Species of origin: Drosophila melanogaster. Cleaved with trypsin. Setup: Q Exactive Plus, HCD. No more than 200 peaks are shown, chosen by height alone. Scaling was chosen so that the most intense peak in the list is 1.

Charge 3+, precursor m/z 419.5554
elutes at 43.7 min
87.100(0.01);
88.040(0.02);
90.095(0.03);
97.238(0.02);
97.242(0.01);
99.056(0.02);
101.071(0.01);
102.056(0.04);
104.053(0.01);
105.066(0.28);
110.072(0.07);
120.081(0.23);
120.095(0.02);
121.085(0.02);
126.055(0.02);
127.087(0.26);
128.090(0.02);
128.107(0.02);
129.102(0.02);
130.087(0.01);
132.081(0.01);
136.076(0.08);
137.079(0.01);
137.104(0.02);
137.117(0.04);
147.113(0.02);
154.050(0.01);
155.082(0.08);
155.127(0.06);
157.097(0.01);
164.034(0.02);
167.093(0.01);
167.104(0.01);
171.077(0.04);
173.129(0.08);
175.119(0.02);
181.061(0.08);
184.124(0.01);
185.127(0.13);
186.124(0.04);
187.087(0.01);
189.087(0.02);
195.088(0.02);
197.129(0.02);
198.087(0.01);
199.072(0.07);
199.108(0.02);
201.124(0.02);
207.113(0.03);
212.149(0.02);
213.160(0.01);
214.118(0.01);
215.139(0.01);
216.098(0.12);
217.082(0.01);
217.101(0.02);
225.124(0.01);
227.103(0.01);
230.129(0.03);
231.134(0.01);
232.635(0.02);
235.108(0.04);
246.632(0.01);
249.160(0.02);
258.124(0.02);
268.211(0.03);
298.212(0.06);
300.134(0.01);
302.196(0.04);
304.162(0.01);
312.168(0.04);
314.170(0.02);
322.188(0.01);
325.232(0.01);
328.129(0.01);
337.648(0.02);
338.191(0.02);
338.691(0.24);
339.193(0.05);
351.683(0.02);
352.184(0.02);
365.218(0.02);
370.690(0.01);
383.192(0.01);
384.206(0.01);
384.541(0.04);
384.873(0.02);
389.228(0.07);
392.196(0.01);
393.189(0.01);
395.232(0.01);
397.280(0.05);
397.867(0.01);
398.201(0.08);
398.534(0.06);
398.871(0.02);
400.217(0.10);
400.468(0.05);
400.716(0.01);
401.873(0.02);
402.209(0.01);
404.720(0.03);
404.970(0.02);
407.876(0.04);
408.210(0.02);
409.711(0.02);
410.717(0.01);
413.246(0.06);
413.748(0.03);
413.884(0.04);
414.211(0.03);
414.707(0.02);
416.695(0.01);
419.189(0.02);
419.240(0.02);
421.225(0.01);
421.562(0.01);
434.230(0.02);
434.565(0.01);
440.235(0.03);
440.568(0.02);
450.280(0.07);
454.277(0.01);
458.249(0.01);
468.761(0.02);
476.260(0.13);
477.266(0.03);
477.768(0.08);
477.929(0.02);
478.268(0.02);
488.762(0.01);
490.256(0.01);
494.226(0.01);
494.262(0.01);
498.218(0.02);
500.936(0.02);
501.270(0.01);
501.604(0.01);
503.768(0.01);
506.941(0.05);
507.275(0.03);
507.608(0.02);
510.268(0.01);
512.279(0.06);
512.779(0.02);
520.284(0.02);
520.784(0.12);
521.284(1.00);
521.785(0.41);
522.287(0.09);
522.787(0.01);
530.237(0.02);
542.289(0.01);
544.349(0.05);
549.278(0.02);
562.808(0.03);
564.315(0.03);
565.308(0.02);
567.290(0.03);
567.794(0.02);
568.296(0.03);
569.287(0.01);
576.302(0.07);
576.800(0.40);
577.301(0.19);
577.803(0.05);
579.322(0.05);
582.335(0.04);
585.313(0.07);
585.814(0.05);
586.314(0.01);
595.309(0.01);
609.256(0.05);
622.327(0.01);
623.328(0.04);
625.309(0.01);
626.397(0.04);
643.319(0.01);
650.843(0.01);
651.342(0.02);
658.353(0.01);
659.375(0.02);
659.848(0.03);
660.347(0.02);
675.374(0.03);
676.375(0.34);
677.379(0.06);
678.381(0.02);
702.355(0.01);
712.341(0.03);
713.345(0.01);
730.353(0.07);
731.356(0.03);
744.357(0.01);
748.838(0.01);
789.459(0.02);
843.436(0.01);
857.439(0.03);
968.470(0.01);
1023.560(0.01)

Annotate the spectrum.
88.040 (D immonium), 101.071 (Q immonium), 102.056 (E immonium), 120.081 (F immonium), 121.085 (F immonium iso1), 185.127 (y1), 198.087 (b2-H2O), 199.072 (b2-NH3), 216.098 (b2), 217.101 (b2 iso1), 298.212 (y2), 383.192 (internal-SER[Label:13C(6)15N(4)]), 397.280 (y3), 413.246 (y6(2+)), 413.748 (y6(2+) iso1), 413.884 (precursor-NH3(3+)), 468.761 (y7-H2O(2+)), 477.768 (y7(2+)), 478.268 (y7(2+) iso1), 498.218 (internal-SER[Label:13C(6)15N(4)]D), 512.279 (y8-H2O(2+)), 512.779 (y8-H2O(2+) iso1), 521.284 (y8(2+)), 521.785 (y8(2+) iso1), 522.287 (y8(2+) iso2), 522.787 (y8(2+) iso3), 544.349 (y4), 576.800 (y9-NH3(2+)), 577.301 (y9-NH3(2+) iso1), 577.803 (y9-NH3(2+) iso2), 585.313 (y9(2+)), 585.814 (y9(2+) iso1), 586.314 (y9(2+) iso2), 659.375 (y5)

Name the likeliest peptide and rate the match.
SQSER[Label:13C(6)15N(4)]DFVLR[Label:13C(6)15N(4)] 0.99

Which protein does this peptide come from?
ATP-dependent RNA helicase p62 (Rm62, P19109), residues 565 to 574; the same sequence is also encoded elsewhere (other genes: 1).